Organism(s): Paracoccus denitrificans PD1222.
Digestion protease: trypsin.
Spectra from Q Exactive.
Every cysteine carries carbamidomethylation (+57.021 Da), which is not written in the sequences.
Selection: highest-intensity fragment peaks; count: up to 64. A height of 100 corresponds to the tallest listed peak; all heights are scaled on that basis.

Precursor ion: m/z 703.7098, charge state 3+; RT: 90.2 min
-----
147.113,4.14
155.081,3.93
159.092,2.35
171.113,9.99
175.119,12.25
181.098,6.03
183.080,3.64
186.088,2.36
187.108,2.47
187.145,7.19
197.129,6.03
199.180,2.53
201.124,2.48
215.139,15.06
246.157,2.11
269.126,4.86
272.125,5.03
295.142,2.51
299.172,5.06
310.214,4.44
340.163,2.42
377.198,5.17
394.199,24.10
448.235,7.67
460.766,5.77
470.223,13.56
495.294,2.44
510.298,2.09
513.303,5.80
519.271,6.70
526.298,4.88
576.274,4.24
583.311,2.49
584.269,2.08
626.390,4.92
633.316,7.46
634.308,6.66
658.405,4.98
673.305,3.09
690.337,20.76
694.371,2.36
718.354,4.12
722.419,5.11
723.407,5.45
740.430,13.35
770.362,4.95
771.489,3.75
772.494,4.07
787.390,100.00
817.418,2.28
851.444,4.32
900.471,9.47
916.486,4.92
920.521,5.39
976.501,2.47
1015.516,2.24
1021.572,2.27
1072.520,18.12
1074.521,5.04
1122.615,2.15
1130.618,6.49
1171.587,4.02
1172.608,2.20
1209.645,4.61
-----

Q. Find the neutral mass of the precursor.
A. Using (m/z − 1.00728) × 3, the mass is 2108.108 Da.

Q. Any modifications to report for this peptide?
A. No, none.

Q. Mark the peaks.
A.
155.08 → int(PG)
171.11 → int(LG)
175.12 → y1
186.09 → int(GQ)
187.15 → a2
197.13 → b2-H2O
201.12 → int(TV)
215.14 → b2
246.16 → y2
269.13 → int(PGN)
272.13 → int(VGD)
299.17 → int(LGQ)
310.21 → b3-H2O
340.16 → int(PGNA)
377.20 → y3
394.20 → y8^2
448.24 → y4
470.22 → int(PTVGD)
495.29 → b5-H2O
513.30 → b5
519.27 → y5
583.31 → int(PTVGDL)
626.39 → b6
633.32 → y6
673.31 → y7-NH3
690.34 → y7
722.42 → b7-H2O
723.41 → b7-NH3
740.43 → b7
770.36 → y8-NH3
787.39 → y8
900.47 → y9
920.52 → b9-H2O
1072.52 → y11
1171.59 → y12
1209.65 → b12

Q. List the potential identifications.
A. ITLGQLNPTVGDLPGNAAMAR
Estimated probability: 0.99

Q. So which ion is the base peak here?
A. The m/z 787.390 peak is y8, meaning the last 8 residues (PGNAAMAR), charge 1+.

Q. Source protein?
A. Glutamine-dependent NAD(+) synthetase (nadE, A1B0C1), residues 7 to 27.

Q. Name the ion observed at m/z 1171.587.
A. At m/z 1171.587: y12, corresponding to the last 12 residues (VGDLPGNAAMAR), charge 1+.

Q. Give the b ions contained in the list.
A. b2, b5, b6, b7 and b12.